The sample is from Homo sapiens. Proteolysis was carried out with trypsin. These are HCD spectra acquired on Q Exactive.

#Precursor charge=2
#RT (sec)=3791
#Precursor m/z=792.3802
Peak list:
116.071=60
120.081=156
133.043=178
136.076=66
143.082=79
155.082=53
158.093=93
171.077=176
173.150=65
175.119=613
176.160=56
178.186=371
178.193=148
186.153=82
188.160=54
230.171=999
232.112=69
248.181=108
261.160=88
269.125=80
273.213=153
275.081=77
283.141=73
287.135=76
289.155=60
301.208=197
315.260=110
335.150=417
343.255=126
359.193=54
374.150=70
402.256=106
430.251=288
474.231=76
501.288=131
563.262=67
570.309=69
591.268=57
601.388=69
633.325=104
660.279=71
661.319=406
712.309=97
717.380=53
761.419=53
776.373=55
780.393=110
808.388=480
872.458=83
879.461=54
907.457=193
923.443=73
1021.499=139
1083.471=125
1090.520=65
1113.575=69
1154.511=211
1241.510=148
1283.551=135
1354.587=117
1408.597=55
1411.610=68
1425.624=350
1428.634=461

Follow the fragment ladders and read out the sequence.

The precursor ion at m/z 792.3802 carries charge 2+, so its neutral mass is 1582.746 Da.

y-ion ladder, read starting at the C-terminus, from H2O plus a proton (19.018):
y1 175.119: +156.101 = R
y? 563.262: +388.143 = an open gap
y? 776.373: +213.111 = possibly G + R, or N + V (order not shown)
y? 923.443: +147.070 = F
y? 1083.471: +160.028 = C(+57.02)
y? 1154.511: +71.040 = A
y? 1283.551: +129.040 = E
The last y ion falls 300.20 short of MH+, which corresponds to A with the terminal +229.16

Here is the b series, read from the N-terminus and starting from a proton (1.007):
b1 301.208: +300.201 = A with the terminal +229.16
b2 430.251: +129.043 = E
b3 501.288: +71.037 = A
b4 661.319: +160.031 = C(+57.02)
b5 808.388: +147.069 = F
b6 907.457: +99.069 = V
b7 1021.499: +114.042 = N

Sequence with mass gaps: [+229.1629]-AEAC[+57.0215]FVN[388.143]R.

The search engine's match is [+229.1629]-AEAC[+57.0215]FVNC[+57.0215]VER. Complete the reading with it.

C[+57.0215]VE accounts for the 388.143 gap (calc. 388.142).
Its calculated mass is 1582.743 Da, and the precursor gives 1582.746.

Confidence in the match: very strong
Peak annotations:
- 230.171: whole tag
- 175.119: y1+
- 808.388: b5+
- 661.319: b4+
- 430.251: b2+
- 1154.511: y9+
- 301.208: b1+
- 907.457: b6+
- 133.043: immonium C(cam)
- 120.081: immonium F
- 273.213: a1+
- 1021.499: b7+
- 1283.551: y10+
- 501.288: b3+
- 1083.471: y8+
- 780.393: a5+
- 402.256: a2+
- 633.325: a4+
- 158.093: y1-NH3+
- 287.135: y2-NH3+
- 923.443: y7+
- 660.279: y5-NH3+
- 374.150: internal VNC[+57.0215]
- 563.262: y4+
- 776.373: y6+
- 879.461: a6+